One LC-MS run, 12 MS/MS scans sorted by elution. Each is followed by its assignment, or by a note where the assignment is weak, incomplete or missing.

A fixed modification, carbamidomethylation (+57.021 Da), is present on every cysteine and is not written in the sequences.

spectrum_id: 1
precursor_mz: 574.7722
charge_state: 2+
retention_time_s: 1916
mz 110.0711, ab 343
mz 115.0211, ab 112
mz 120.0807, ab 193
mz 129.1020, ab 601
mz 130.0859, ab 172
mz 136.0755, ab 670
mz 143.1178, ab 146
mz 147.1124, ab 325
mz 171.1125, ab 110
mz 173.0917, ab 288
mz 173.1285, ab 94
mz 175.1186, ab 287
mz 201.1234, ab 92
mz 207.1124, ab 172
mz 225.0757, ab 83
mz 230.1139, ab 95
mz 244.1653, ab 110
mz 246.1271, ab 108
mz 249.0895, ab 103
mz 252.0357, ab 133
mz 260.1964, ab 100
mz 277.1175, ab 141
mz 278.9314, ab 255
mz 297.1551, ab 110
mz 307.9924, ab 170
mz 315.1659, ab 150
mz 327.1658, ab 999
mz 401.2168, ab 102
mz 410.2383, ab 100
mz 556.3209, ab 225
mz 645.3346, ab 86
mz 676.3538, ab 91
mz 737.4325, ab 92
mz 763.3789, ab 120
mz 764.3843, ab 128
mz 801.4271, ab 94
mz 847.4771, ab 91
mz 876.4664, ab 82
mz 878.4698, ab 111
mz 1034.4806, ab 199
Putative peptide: YAESHEWVK
Assignment confidence: 0.60
Peaks accounted for:
mz,ion
110.0711,Imm-H
129.1020,y1-H2O
130.0859,y1-NH3
136.0755,Imm-Y
147.1124,y1
207.1124,a2

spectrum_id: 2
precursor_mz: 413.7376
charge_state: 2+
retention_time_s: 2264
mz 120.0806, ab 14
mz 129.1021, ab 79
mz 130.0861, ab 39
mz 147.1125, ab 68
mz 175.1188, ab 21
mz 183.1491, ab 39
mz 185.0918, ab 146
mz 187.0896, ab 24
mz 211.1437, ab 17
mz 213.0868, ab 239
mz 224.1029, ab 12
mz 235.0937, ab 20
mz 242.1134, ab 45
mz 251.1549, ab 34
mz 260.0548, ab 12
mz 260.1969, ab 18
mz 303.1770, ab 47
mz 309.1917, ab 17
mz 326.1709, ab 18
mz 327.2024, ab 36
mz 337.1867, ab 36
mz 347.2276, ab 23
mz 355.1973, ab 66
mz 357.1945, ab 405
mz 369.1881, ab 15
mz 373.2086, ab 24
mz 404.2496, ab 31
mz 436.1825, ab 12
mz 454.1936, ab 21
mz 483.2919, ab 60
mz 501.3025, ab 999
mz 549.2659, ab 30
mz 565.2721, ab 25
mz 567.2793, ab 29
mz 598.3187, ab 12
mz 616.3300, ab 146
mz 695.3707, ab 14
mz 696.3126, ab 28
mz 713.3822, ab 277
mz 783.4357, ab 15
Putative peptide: IPDPGSLK
Assignment confidence: 0.99
Calculated monoisotopic mass: 825.4596 Da
Error: +1.2 ppm
Matched intensity: 89%
Residues whose order the peaks leave open: none
Peaks accounted for:
mz,ion
129.1021,y1-H2O
130.0861,y1-NH3
147.1125,y1
183.1491,a2
185.0918,int PD-CO
211.1437,b2
213.0868,int PD
224.1029,int PGS-H2O
242.1134,int PGS
251.1549,y5++
260.1969,y2
326.1709,b3
347.2276,y3
355.1973,int PGSL
357.1945,y7++
404.2496,y4
454.1936,int PDPGS
483.2919,y5-H2O
501.3025,y5
549.2659,b6-H2O
567.2793,b6
598.3187,y6-H2O
616.3300,y6
695.3707,y7-H2O
713.3822,y7

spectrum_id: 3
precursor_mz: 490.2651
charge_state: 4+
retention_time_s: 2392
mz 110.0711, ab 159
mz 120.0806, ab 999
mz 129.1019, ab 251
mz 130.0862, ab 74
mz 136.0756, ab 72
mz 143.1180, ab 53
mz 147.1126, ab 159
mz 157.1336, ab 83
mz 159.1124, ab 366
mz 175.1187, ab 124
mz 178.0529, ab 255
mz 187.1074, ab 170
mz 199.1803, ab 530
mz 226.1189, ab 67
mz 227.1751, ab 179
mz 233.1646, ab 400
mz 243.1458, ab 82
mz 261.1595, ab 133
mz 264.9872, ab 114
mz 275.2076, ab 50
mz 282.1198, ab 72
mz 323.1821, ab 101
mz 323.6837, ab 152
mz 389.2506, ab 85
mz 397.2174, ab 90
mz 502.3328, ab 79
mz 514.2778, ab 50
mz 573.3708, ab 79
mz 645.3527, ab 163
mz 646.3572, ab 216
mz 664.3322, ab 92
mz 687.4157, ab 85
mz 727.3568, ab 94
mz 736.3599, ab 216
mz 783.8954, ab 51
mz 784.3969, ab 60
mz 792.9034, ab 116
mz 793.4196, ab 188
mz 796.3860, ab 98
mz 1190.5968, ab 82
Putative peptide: LLFLSGHGTSEENALNKK
Assignment confidence: 0.99
Calculated monoisotopic mass: 1957.0269 Da
Error: +2.2 ppm
Matched intensity: 64%
Residues whose order the peaks leave open: S5-G6, G8-E12
Peaks accounted for:
mz,ion
110.0711,Imm-H
120.0806,Imm-F
129.1019,y1-H2O
130.0862,y1-NH3
147.1126,y1
199.1803,a2
227.1751,b2
233.1646,int LF-CO
243.1458,int NK
261.1595,int LF
275.2076,y2
282.1198,int SGH
389.2506,y3
502.3328,y4
573.3708,y5
664.3322,y12++
687.4157,y6
727.3568,y14-H2O++
736.3599,y14++
783.8954,y15-H2O++
784.3969,y15-H2O++ iso1
792.9034,y15++
1190.5968,y11

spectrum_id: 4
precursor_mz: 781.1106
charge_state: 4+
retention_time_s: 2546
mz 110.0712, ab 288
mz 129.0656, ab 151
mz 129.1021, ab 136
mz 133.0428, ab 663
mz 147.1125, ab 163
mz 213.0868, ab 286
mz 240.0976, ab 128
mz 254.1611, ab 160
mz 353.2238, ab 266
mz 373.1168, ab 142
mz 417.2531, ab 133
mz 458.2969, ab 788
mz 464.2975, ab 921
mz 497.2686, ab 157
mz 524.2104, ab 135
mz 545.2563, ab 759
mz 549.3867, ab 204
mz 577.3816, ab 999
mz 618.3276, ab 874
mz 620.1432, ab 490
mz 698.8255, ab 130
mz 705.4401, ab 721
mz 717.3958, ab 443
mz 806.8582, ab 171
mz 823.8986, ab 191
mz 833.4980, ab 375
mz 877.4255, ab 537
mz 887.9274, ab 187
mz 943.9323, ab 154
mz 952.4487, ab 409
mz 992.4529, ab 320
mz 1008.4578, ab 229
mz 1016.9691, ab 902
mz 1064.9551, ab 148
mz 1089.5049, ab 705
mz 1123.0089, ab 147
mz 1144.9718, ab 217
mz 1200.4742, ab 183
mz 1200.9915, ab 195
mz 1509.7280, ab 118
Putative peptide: RPPLLQQCCNELHQEEPDCVCPTLK
Assignment confidence: 0.98
Calculated monoisotopic mass: 3120.4249 Da
Error: -3.7 ppm
Matched intensity: 92%
Residues whose order the peaks leave open: R1-P2, P3-L4, C9-E11, P22-L24
Peaks accounted for:
mz,ion
110.0712,Imm-H
129.1021,y1-H2O
133.0428,Imm-C(cam)
147.1125,y1
213.0868,int PD
254.1611,b2
353.2238,b6++
373.1168,int PDC
417.2531,b7++
458.2969,y4
464.2975,b4
497.2686,b8++
524.2104,int HQEE
545.2563,y9++
549.3867,a5
577.3816,b5
618.3276,y5
698.8255,b11++
705.4401,b6
717.3958,y6
806.8582,y13++
823.8986,b13++
833.4980,b7
877.4255,y7
887.9274,b14++
943.9323,b15-NH3++
952.4487,b15++
992.4529,y8
1008.4578,b16-NH3++
1016.9691,b16++
1064.9551,y17++
1089.5049,y9
1123.0089,b18++
1144.9718,y18++
1509.7280,b12

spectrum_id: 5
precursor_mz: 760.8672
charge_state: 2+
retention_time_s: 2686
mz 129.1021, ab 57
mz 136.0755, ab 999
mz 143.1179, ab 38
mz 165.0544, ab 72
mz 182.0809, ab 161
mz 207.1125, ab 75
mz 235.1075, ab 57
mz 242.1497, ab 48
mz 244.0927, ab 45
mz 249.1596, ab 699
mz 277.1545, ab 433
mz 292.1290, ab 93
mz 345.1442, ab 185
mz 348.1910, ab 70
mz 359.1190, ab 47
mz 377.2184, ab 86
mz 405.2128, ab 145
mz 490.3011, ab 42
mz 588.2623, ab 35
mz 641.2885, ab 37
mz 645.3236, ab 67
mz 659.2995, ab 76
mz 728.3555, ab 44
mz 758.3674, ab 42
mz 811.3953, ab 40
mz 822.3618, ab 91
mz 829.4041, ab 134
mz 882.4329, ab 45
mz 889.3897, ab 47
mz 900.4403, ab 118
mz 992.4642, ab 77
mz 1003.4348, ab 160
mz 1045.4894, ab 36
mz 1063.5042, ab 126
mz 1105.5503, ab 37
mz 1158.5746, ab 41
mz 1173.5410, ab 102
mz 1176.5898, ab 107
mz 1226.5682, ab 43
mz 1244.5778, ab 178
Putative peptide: IYAGINEDKTAYY
Assignment confidence: 0.99
Calculated monoisotopic mass: 1519.7195 Da
Error: +0.2 ppm
Matched intensity: 78%
Residues whose order the peaks leave open: I1-Y2, E7-D8, K9-T10
Peaks accounted for:
mz,ion
136.0755,Imm-Y
182.0809,y1
207.1125,int YA-CO
235.1075,int YA
242.1497,int AGI
244.0927,int NE
249.1596,a2
277.1545,b2
292.1290,int YAG
345.1442,y2
348.1910,b3
359.1190,int NED
377.2184,a4
405.2128,b4
645.3236,y5
889.3897,y7
1003.4348,y8
1105.5503,b10
1158.5746,b11-H2O
1173.5410,y10
1176.5898,b11
1226.5682,y11-H2O
1244.5778,y11

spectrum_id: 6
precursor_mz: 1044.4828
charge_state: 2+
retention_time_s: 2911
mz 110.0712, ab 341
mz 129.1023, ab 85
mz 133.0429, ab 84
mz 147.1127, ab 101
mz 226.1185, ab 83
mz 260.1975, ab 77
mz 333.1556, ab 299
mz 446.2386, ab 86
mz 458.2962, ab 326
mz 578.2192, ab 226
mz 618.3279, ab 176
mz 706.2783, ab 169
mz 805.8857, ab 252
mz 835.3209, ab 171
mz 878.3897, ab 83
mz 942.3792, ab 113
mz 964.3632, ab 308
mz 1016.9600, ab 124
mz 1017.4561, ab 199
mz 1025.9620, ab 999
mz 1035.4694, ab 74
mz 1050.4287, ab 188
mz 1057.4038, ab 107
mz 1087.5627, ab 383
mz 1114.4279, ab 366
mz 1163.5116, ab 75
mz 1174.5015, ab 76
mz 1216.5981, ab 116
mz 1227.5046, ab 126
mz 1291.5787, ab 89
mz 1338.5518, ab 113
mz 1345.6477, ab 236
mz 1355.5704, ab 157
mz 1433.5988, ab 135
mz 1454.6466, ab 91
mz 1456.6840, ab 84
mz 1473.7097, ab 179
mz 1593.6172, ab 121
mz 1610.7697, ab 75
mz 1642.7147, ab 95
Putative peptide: FGQISTVQIGDGCGGM(+15.99)GPYK
Assignment confidence: 0.90
Calculated monoisotopic mass: 2086.9452 Da
Error: +2.8 ppm
Matched intensity: 31%
Residues whose order the peaks leave open: F1-Q3, S5-T6, G12-Y19
Peaks accounted for:
mz,ion
129.1023,y1-H2O
133.0429,Imm-C(cam)
147.1127,y1
333.1556,b3
446.2386,b4
942.3792,y9
1035.4694,prec-H2O++
1050.4287,y11-CH4SO
1057.4038,y10
1114.4279,y11
1163.5116,y12-CH4SO
1227.5046,y12
1291.5787,y13-CH4SO
1338.5518,y13-NH3
1355.5704,y13
1454.6466,y14
1642.7147,y16

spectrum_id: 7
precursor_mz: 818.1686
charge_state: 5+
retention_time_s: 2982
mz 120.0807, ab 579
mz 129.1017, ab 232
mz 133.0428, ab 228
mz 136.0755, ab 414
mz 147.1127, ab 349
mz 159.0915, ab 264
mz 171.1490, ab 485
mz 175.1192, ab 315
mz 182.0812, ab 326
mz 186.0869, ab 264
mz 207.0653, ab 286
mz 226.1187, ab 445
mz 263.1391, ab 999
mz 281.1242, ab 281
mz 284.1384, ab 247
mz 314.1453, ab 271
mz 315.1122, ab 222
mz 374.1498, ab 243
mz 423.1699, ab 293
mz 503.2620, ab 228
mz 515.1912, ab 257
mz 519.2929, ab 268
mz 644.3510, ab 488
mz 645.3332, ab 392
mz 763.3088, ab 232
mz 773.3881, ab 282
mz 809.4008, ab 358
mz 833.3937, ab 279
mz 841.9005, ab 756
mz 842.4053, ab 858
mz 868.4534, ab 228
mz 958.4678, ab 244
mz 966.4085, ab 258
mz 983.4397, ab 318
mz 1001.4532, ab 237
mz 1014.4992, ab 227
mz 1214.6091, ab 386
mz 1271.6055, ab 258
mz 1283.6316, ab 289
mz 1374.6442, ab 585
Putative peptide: VVPGCAETFMDSQPMQGQQQGQPWQGQQGQQGQQGQK
Assignment confidence: 0.60
Peaks accounted for:
mz,ion
120.0807,Imm-F
129.1017,y1-H2O
133.0428,Imm-C(cam)
147.1127,y1
159.0915,Imm-W
171.1490,a2
314.1453,int QGQ
315.1122,int PGC
515.1912,int PGCAE
645.3332,y6
773.3881,y7
833.3937,y15-NH3++
841.9005,y15++
842.4053,y15++ iso1
958.4678,y9
1271.6055,y12

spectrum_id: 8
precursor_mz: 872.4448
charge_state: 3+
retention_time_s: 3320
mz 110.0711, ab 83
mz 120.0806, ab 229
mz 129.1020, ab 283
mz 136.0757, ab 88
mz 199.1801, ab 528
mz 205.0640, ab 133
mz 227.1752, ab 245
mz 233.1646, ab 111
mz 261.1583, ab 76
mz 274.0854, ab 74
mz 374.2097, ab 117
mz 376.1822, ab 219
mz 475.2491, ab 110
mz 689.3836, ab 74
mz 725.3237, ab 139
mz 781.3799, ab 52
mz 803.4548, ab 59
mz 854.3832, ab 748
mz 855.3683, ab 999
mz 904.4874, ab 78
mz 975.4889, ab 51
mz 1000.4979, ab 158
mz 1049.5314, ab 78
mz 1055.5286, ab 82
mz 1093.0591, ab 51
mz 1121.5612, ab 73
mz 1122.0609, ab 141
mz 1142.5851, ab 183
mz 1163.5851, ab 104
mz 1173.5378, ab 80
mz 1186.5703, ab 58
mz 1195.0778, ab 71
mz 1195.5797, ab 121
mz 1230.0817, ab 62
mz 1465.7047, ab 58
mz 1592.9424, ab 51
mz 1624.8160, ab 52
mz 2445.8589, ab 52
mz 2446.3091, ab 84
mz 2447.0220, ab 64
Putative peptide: IIM(+15.99)GSVSSFVIDHAPCPVTIVKDN
Assignment confidence: 0.90
Calculated monoisotopic mass: 2614.3135 Da
Error: -0.4 ppm
Matched intensity: 41%
Residues whose order the peaks leave open: V6-I11, D12-A14, P15-V18, T19-I20, K22-N24
Peaks accounted for:
mz,ion
110.0711,Imm-H
120.0806,Imm-F
199.1801,a2
227.1752,b2
374.2097,b3
376.1822,y3
475.2491,y4
689.3836,y6
781.3799,y14-NH3++
1049.5314,y19++
1093.0591,y20++
1121.5612,y21++
1122.0609,y21++ iso1
1142.5851,y10
1186.5703,y22-NH3++
1195.0778,y22++
1195.5797,y22++ iso1
1465.7047,y13

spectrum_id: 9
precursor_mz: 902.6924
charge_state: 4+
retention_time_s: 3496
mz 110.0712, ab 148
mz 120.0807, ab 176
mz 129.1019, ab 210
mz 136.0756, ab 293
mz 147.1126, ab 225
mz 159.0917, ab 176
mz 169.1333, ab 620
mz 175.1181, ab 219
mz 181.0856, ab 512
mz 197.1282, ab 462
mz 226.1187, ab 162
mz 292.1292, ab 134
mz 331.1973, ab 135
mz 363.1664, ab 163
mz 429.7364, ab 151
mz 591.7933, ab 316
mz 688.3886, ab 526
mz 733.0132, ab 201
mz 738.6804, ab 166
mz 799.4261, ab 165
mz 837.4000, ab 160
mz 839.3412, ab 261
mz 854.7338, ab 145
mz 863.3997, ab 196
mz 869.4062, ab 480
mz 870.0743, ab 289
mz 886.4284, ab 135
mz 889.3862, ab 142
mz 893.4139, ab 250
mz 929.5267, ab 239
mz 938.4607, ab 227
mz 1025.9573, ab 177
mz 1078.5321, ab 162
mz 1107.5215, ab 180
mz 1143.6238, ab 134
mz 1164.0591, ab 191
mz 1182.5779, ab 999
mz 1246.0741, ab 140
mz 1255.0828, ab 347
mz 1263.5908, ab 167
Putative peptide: LPVVDGDIAVHDSEGHEVESQLVPFTDEYAALR
Assignment confidence: 0.60
Peaks accounted for:
mz,ion
110.0712,Imm-H
120.0807,Imm-F
136.0756,Imm-Y
175.1181,y1
591.7933,y10++
738.6804,b21+++
837.4000,y7
938.4607,y8
1107.5215,b21++
1164.0591,b22++
1182.5779,y10

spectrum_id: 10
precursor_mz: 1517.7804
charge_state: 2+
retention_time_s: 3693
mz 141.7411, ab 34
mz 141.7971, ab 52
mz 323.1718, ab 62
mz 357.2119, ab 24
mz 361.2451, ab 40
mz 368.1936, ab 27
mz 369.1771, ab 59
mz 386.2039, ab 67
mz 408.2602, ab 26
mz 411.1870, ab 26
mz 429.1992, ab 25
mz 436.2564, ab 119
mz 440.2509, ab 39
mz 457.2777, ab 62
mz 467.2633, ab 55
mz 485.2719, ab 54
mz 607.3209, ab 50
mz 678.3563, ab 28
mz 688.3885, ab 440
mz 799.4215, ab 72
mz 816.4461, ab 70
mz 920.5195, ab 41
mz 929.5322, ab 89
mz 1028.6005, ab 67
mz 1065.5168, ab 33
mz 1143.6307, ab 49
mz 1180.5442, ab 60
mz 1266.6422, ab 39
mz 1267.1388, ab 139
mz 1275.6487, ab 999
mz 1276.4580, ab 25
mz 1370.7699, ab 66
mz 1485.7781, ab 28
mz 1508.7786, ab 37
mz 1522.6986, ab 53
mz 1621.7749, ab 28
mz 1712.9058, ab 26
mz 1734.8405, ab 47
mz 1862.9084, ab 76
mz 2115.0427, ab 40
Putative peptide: QSLGVPPQLGNACNLDNLDVLQPTETIK
Assignment confidence: 0.45
Close rivals: QSLGVPPQIGNACNLDNLDVLQPTETIK 0.45
The sequence fits with Ile and with Leu.
Peaks accounted for, taking the likeliest candidate:
mz,ion
323.1718,int PPQ
357.2119,int SLGV
361.2451,y3
368.1936,b4-H2O
369.1771,b4-NH3
386.2039,b4
429.1992,int PTET
436.2564,int PPQL
440.2509,int LQPT
457.2777,a5
467.2633,b5-H2O
485.2719,b5
607.3209,int PPQLGN
688.3885,y6
799.4215,y7-NH3
816.4461,y7
920.5195,b9
929.5322,y8
1028.6005,y9
1143.6307,y10
1266.6422,y23-H2O++
1267.1388,y23-NH3++
1275.6487,y23++
1485.7781,y13
1508.7786,prec-H2O++
1712.9058,y15
2115.0427,y19

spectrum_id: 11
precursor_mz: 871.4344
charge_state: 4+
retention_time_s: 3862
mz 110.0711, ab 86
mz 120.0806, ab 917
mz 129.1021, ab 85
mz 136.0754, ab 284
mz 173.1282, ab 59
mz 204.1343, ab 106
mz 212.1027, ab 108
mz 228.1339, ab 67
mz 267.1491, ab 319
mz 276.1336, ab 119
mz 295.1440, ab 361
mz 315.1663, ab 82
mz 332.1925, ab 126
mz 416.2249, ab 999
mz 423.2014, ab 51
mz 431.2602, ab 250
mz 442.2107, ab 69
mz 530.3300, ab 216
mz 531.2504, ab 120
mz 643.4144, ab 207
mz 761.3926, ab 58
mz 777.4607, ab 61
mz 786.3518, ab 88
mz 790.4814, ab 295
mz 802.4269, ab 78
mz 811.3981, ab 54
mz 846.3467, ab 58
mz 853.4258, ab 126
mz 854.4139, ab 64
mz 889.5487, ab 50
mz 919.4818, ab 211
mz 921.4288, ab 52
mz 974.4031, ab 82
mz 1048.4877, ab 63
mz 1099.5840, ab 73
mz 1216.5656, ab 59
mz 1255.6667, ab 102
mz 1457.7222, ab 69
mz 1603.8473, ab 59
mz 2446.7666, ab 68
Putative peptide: FFFQEM(+15.99)QPNTFLVPHHLDADYVFLVVQGK
Assignment confidence: 0.90
Calculated monoisotopic mass: 3481.7169 Da
Error: -2.4 ppm
Matched intensity: 67%
Residues whose order the peaks leave open: Q4-M6, P8-V13, P14-H15, H16-Y21, G28-K29
Peaks accounted for:
mz,ion
110.0711,Imm-H
120.0806,Imm-F
129.1021,y1-H2O
136.0754,Imm-Y
204.1343,y2
212.1027,int PN
228.1339,int VQ
267.1491,a2
276.1336,int FQ
295.1440,b2
315.1663,y3-NH3
332.1925,y3
423.2014,int FFQ
431.2602,y4
442.2107,b3
530.3300,y5
643.4144,y6
790.4814,y7
802.4269,y14++
846.3467,b6
889.5487,y8
919.4818,y16++
974.4031,b7
1603.8473,y14

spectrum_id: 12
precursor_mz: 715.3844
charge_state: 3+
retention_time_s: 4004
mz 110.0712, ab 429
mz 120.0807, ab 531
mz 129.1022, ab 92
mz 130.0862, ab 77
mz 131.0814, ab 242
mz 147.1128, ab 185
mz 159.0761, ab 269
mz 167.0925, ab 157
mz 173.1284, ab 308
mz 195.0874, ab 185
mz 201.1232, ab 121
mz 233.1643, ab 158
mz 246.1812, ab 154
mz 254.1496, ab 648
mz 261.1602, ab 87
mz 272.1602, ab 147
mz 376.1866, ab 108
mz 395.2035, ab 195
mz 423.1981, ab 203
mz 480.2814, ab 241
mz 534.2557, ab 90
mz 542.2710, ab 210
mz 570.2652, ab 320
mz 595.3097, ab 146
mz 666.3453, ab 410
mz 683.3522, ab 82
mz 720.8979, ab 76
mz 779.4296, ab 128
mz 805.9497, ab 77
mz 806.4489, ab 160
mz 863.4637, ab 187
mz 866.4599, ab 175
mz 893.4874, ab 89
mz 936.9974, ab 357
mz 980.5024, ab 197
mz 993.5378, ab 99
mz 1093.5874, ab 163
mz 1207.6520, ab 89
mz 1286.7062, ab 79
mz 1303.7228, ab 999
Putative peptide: ASLFDLGHPLLNSIADSFVK
Assignment confidence: 0.99
Calculated monoisotopic mass: 2143.1314 Da
Error: +0.0 ppm
Matched intensity: 87%
Residues whose order the peaks leave open: A1-S2, L6-G7, P9-L10, S17-F18
Peaks accounted for:
mz,ion
110.0712,Imm-H
120.0807,Imm-F
129.1022,y1-H2O
130.0862,y1-NH3
131.0814,a2
147.1128,y1
159.0761,b2
167.0925,int GH-CO
173.1284,int SL-CO
195.0874,int GH
201.1232,int SL
233.1643,int LF-CO
246.1812,y2
254.1496,b3-H2O
261.1602,int LF
272.1602,b3
376.1866,int LFD
423.1981,int DLGH
480.2814,y4
534.2557,b5
595.3097,y5
666.3453,y6
720.8979,y13++
779.4296,y7
805.9497,y15++
863.4637,y16++
866.4599,y8
936.9974,y17++
980.5024,y9
993.5378,y18++
1093.5874,y10
1286.7062,y12-NH3
1303.7228,y12

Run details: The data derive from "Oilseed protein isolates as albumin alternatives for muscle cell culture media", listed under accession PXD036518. Alkaline extraction (pH 12.5), acid precipitation (pH 4.5), resolubilization at pH 7.2, 3 kDa ultrafiltration; DTT/IAA, S-trap trypsin digestion; nanoLC C18 100-min gradient, Orbitrap Exploris 480 DDA. The sample: organism: Brassica napus; material: rapeseed protein isolate; extract: alkaline extraction, acid precipitation, soluble at pH 7.2, ultrafiltration 3 kDa. Enzyme used for proteolysis: trypsin. Spectra were recorded on Orbitrap Exploris 480 using HCD fragmentation.